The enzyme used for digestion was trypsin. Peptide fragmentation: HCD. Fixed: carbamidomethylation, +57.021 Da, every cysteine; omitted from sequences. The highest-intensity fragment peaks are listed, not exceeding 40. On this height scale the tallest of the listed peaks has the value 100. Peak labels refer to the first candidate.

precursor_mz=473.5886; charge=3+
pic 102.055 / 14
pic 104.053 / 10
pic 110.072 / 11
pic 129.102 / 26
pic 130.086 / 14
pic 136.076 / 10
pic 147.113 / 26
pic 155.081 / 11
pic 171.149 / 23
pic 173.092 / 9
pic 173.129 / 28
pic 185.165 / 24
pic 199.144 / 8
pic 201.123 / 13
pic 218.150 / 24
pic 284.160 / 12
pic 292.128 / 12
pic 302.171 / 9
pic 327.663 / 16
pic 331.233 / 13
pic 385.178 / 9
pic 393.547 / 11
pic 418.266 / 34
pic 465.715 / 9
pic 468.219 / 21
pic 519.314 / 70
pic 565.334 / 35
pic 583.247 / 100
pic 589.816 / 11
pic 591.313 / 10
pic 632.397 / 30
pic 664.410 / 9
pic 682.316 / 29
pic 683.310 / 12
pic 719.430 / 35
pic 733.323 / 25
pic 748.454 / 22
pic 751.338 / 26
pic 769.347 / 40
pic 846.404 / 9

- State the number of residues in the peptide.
  13 residues.

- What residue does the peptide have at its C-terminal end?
  Lysine, symbol K.

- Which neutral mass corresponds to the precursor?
  The expression (m/z − 1.00728) × 3 evaluates to 1417.744 Da.

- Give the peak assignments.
  583.247 b5-H2O; 519.314 y5; 769.347 b7-H2O; 719.430 y7; 418.266 y4; 632.397 y6; 682.316 b6-H2O; 147.113 y1; 129.102 y1-H2O; 218.150 y2; 468.219 b4-H2O; 130.086 y1-NH3; 102.055 a1; 201.123 y2-NH3; 331.233 y3; 292.128 b5-H2O^2+; 284.160 internal-SLT-H2O; 302.171 internal-SLT; 385.178 b7-H2O^2+; 173.092 a2

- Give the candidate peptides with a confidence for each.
  EAERDVSLTSLAK
Certainty: confident

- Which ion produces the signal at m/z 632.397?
  The peak at m/z 632.397 belongs to y6, i.e. the last 6 residues (LTSLAK), charge 1+.

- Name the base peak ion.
  m/z 583.247: b5-H2O, the first 5 residues (EAERD), charge 1+ after loss of water.

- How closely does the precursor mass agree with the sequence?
  The calculated m/z comes out at 473.5877, for an error of +1.9 ppm.